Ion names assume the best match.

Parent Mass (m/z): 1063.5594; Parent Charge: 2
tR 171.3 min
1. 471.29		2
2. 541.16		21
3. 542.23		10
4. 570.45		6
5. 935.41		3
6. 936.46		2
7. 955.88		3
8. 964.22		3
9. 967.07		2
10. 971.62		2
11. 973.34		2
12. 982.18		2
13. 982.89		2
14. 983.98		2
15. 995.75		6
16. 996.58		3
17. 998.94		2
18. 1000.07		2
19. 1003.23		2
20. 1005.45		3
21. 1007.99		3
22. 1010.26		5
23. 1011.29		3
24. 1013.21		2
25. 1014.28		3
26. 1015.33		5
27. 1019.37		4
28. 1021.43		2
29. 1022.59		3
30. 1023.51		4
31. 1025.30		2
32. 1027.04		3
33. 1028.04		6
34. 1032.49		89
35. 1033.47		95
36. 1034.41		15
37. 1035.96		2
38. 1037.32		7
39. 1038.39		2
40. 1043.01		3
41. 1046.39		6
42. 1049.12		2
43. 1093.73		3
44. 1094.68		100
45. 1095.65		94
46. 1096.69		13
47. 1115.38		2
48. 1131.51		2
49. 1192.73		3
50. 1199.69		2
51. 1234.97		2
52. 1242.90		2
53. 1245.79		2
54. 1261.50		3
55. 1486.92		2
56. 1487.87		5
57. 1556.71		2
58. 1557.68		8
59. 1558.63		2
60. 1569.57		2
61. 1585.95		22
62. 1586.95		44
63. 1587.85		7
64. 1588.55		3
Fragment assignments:
mz,ion
541.16,y4
935.41,y8
1032.49,y9
570.45,b4
995.75,b8
1094.68,b9
1486.92,b13
1585.95,b14
542.23,y4 13C
996.58,b8 13C
Peptide call: [+229.1629]-GAIVPAQEVPPPTVPM[+15.9949]DY, probability 0.55; [+229.1629]-GAIVPAQEVPPPTVP[+15.9949]MDY, probability 0.15
These differ only in where the modification sits.

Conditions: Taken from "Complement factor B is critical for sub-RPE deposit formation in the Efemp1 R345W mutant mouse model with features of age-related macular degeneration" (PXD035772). Species: Mus musculus. Cleaved with trypsin. Tandem mass spectra were obtained on Orbitrap Fusion Lumos by means of CID fragmentation. MS2 resolution: low (0.5 m/z tolerance).